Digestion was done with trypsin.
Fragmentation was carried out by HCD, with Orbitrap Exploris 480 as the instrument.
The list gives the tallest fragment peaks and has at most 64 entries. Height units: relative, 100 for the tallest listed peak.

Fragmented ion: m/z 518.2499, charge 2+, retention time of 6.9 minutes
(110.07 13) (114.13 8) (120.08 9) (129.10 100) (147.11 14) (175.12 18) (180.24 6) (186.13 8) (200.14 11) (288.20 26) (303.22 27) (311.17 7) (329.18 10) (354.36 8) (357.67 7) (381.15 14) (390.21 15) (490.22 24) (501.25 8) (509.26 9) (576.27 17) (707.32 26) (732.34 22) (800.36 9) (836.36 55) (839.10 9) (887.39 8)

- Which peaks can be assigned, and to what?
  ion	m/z
y1 +R	175.12
y4 +AGS	390.21
y6 +AD	576.27
y7 +M	707.32
y8 +E	836.36
b2 +AK	200.14
b3 +E	329.18
b3-H2O	311.17

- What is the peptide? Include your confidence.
  1. AKEMADAGSR 0.99

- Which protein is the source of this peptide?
  histidine kinase (C3Y92_16535, A0A4V0YR68, Solidesulfovibrio carbinolicus), residues 504 to 513.

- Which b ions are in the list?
  b2 and b3.

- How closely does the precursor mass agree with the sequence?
  Referenced to the computed m/z of 518.2480, the error is +3.6 ppm.

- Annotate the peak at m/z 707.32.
  m/z 707.32 is labelled y7, which refers to the last 7 residues (MADAGSR), charge 1+.